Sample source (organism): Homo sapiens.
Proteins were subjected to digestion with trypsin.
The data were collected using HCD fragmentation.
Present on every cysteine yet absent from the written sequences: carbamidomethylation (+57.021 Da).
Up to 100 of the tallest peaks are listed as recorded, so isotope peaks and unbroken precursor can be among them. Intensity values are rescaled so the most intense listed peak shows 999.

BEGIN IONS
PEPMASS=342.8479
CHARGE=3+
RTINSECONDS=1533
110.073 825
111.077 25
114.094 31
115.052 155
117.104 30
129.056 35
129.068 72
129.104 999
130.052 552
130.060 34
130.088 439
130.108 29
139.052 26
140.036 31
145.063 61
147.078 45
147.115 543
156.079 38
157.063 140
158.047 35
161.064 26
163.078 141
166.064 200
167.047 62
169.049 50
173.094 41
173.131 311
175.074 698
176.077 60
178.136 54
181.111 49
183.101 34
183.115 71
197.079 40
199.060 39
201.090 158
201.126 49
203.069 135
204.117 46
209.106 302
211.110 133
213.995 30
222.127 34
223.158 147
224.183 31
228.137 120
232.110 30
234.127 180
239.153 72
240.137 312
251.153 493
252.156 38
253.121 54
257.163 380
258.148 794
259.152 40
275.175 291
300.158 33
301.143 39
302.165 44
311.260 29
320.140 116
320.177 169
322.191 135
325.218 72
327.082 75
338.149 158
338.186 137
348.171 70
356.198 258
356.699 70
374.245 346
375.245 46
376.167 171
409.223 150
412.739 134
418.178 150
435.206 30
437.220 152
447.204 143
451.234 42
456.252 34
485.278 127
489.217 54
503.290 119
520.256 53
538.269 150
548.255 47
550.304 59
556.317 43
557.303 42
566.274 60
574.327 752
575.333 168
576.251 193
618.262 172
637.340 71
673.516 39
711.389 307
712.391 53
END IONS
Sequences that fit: {"DSLHAEVQK": "almost certain"}
Modified residues: none
Chemical formula: C43H71N13O16
Theoretical neutral mass: 1025.5142 Da
Mass error: +7.5 ppm
Intensity explained: 70%
Cleavages seen: 8 of 8
Source protein: Nuclear receptor ROR-gamma (RORC, P51449)
Species: Homo sapiens
Observed mass: 1025.522 Da
Interpreted peaks: y1-H2O at 129.104, imm. H at 110.073, y2-NH3 at 258.148, y5 at 574.327, a2 at 175.074, y1 at 147.115, internal-LH at 251.153, y1-NH3 at 130.088, y2-H2O at 257.163, y3 at 374.245, internal-SL-CO at 173.131, y6 at 711.389, internal-HA at 209.106, y2 at 275.175, y6++ at 356.198, internal-SLH-H2O at 320.177, y5 13C at 575.333, internal-AE at 201.090, internal-HAE at 338.149, internal-HAEV at 437.220, internal-SLHA at 409.223, internal-LH-CO at 223.158, internal-SLH at 338.186, internal-LHA at 322.191, b2 at 203.069, y7++ at 412.739, y4-H2O at 485.278, internal-VQ at 228.137, y4 at 503.290, internal-HAE-H2O at 320.140, internal-SL-H2O at 183.115, y6++ 13C at 356.699, a2 13C at 176.077, y6 13C at 712.391, internal-SL at 201.126, internal-HA-CO at 181.111, y3 13C at 375.245, y5-H2O at 556.317, y5-NH3 at 557.303, internal-LHAE at 451.234, internal-AE-CO at 173.094, y2-NH3 13C at 259.152, internal-LH 13C at 252.156, y8++ at 456.252, internal-AEV at 300.158, b4-H2O at 435.206, imm. H 13C at 111.077